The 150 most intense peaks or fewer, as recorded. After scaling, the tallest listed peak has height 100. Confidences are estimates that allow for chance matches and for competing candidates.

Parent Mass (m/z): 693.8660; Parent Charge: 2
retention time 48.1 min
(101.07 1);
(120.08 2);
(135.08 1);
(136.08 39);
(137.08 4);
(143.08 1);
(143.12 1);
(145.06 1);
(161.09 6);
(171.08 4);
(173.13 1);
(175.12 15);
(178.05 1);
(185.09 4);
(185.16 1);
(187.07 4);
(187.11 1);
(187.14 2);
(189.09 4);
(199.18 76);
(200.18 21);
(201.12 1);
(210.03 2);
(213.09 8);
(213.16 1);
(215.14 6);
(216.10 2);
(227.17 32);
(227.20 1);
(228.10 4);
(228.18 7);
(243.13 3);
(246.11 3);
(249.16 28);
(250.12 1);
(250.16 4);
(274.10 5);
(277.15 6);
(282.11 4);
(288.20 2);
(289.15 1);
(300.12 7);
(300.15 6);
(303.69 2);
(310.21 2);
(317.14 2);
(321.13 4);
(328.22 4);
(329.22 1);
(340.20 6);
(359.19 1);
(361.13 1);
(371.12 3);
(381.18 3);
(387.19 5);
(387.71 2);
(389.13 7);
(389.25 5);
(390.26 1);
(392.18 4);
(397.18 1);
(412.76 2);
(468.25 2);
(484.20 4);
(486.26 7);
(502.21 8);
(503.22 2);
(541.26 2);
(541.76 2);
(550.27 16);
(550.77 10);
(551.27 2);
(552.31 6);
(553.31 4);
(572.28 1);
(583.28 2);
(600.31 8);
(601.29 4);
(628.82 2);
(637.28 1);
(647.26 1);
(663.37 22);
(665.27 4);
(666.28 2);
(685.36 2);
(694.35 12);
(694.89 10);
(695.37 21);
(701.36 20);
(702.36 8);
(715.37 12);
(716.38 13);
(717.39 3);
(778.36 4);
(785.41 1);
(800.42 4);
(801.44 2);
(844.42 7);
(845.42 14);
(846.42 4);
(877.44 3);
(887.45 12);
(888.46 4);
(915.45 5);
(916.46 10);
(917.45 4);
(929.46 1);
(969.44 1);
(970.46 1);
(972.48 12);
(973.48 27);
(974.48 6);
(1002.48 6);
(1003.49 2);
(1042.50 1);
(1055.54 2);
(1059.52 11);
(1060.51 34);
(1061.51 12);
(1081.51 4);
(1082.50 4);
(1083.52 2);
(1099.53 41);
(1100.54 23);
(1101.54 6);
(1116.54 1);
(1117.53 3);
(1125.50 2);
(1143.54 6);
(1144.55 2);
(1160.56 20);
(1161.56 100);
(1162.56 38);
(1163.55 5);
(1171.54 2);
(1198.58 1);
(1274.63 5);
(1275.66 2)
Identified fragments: 175.12 (y1 +R), 288.20 (y2 +L), 389.25 (y3 +T), 552.31 (y4 +Y), 715.37 (y5 +Y), 844.42 (y6 +E), 915.45 (y7 +A), 972.48 (y8 +G), 1059.52 (y9 +S), 1160.56 (y10 +T), 227.17 (b2 +II), 328.22 (b3 +T), 1099.53 (b10), 310.21 (b3-H2O), 1081.51 (b10-H2O), 199.18 (a2), 685.36 (prec-NH3++), 216.10 (internal SGA), 228.10 (internal TSG-H2O), 246.11 (internal TSG), 317.14 (internal TSGA), 541.26 (internal YYTL), 136.08 (immonium Y), 137.08 (immonium Y M+1), 200.18 (a2 M+1), 228.18 (b2 M+1), 329.22 (b3 M+1), 390.26 (y3 M+1), 553.31 (y4 M+1), 1100.54 (b10 M+1), 1101.54 (b10 M+2)
Candidate: IITSGAEYYTLR (very strong)
Calculated mass: 1385.7191 Da | Precursor mass error: -1.2 ppm | Matched intensity: 36% | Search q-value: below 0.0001 | Protein match: Primosomal protein (RAM_04410, A0A9R0U695) | Protein positions: 252-263 | Organism: Amycolatopsis mediterranei | Measured neutral mass: 1385.717 Da | Order not fixed by the main ion series: none

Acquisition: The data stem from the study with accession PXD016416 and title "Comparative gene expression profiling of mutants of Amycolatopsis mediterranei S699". Sample species: Amycolatopsis mediterranei S699. Sample details: material: cells. Digestion was done with trypsin. Measured on Q Exactive.